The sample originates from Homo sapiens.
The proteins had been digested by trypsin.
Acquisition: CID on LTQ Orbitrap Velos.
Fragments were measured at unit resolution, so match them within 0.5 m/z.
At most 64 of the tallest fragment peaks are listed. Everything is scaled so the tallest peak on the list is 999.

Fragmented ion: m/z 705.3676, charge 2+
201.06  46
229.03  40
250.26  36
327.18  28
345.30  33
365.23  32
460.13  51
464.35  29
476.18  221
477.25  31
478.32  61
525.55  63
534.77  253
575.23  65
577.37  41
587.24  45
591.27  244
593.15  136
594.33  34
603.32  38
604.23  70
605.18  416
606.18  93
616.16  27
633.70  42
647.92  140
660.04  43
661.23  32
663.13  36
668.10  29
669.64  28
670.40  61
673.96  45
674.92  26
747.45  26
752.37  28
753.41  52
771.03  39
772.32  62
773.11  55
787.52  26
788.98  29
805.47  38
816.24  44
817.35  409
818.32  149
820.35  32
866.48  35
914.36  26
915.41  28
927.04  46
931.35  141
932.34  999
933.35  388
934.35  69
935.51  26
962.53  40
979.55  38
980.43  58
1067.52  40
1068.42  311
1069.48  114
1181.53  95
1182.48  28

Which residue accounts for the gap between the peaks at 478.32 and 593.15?
Measured gap 114.83 versus residue mass 115.03: a match to aspartate (D).

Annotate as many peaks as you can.
476.18 = y(3) +MC(+57.02)R(+10.01), 605.18 = y(4) +E, 817.35 = y(6) +LV, 932.34 = y(7) +D, 1068.42 = y(8) +K(+8.01), 534.77 = y(8)²⁺, 1181.53 = y(9) +L, 591.27 = y(9)²⁺, 647.92 = y(10)²⁺ +I, 229.03 = b(2) +DI, 478.32 = b(4) +LK(+8.01), 593.15 = b(5) +D, 805.47 = b(7) +LV, 587.24 = y(4)-H2O, 914.36 = y(7)-H2O, 915.41 = y(7)-NH3, 460.13 = b(4)-H2O, 575.23 = b(5)-H2O, 201.06 = a(2), 477.25 = y(3) iso1, 594.33 = b(5) iso1, 606.18 = y(4) iso1, 818.32 = y(6) iso1, 933.35 = y(7) iso1, 1069.48 = y(8) iso1, 1182.48 = y(9) iso1

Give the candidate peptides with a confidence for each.
DILK(+8.01)DLVEMC(+57.02)R(+10.01) (0.99)

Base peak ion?
The ion at m/z 932.34 is y(7), corresponding to the last 7 residues (DLVEMCR), charge 1+.

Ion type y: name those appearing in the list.
y3, y4, y6, y7, y8, y9 and y10.

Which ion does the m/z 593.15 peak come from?
m/z 593.15 is labelled b(5), which refers to the first 5 residues (DILKD), charge 1+.

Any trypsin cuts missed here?
None.